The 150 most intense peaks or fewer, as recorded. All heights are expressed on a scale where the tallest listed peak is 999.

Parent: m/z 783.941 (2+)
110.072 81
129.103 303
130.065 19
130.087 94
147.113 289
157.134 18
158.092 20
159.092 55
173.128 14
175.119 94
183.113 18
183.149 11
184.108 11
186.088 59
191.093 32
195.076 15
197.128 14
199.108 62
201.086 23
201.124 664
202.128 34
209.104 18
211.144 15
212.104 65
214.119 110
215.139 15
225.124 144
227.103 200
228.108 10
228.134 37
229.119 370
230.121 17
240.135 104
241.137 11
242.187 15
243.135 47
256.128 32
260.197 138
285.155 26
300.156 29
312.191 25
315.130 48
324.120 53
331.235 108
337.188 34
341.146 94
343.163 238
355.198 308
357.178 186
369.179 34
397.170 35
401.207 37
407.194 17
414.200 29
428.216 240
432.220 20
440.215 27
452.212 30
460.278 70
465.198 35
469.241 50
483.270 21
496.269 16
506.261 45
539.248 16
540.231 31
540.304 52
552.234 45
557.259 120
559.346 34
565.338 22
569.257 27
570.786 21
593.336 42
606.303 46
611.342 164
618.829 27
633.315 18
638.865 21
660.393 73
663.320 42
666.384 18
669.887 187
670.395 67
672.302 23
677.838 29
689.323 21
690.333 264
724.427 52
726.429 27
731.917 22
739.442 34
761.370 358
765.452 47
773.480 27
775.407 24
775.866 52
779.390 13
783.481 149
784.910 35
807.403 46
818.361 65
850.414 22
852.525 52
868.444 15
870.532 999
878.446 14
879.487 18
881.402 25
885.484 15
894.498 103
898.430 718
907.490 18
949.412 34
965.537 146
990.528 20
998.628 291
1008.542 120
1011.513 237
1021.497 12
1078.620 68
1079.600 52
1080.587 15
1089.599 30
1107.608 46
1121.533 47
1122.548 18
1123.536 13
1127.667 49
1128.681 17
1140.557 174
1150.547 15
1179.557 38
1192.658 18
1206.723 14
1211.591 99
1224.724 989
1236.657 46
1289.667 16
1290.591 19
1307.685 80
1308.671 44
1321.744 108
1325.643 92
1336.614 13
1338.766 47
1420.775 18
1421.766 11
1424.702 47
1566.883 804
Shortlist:
1. DINPEKPITVEAIK 0.99
Mods: none; Formula: C70H119N17O23; Bond coverage: 13 of 13; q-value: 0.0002; Protein's organism: Streptomyces rimosus; Observed mass: 1565.867 Da
Fragment matches:
mz,ion
147.113,y1
260.197,y2
331.235,y3
460.278,y4
559.346,y5
660.393,y6
773.480,y7
870.532,y8
998.628,y9
1127.667,y10
1224.724,y11
1338.766,y12
669.887,y12^2+
726.429,y13^2+
229.119,b2
343.163,b3
440.215,b4
569.257,b5
907.490,b8
1008.542,b9
1107.608,b10
1236.657,b11
618.829,b11^2+
1307.685,b12
1420.775,b13
129.103,y1-18
130.087,y1-17
242.187,y2-18
852.525,y8-18
1206.723,y11-18
1321.744,y12-17
552.234,b5-17
990.528,b9-18
1089.599,b10-18
1289.667,b12-18
201.124,a2
1566.883,precursor
183.149,internal PI-28
184.108,internal NP-28
197.128,internal IT-18
199.108,internal PE-28
201.086,internal EA
211.144,internal PI
212.104,internal NP
215.139,internal IT
227.103,internal PE
228.134,internal IN
300.156,internal VEA
312.191,internal PIT
337.188,internal PEK-18
341.146,internal NPE
355.198,internal PEK
401.207,internal TVEA
469.241,internal NPEK
540.304,internal PITVE
565.338,internal PEKPI
611.342,internal PITVEA
666.384,internal PEKPIT
202.128,a2 isotope
228.108,internal PE isotope
230.121,b2 isotope

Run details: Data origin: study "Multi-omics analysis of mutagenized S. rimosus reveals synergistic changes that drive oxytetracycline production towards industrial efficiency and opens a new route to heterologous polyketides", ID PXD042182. The sample derives from Streptomyces rimosus subsp. rimosus. Experimental condition: material: cells. Enzyme: trypsin. Spectrometer: Q Exactive HF. Fragments with a clear isotope pattern were recalculated as singly charged ions.